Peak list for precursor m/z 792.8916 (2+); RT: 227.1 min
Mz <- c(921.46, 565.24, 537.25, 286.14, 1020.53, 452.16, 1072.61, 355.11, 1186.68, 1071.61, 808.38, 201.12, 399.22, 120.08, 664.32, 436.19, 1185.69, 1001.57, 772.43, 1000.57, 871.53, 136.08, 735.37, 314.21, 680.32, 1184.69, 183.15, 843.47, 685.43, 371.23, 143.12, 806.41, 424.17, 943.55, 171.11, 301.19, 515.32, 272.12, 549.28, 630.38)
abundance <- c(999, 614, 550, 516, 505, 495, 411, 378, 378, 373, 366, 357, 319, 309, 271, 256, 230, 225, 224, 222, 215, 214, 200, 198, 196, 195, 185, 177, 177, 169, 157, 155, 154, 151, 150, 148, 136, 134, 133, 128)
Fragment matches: y3 = 436.19, y4 = 549.28, y5 = 680.32, y6 = 808.38, y7 = 921.46, y8 = 1020.53, b4 = 355.11, b5 = 452.16, b6 = 565.24, b7 = 664.32, a5 = 424.17, a6 = 537.25
Best hit: C[+39.9949]PGGPLVLQMIC[+57.0215]TR (confidence 70%)
Measured neutral mass: 1583.769 Da

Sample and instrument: The sample: organism: Synechococcus; treatment: cyanophage infection. Digest: trypsin. Which instrument and fragmentation? Q Exactive and HCD.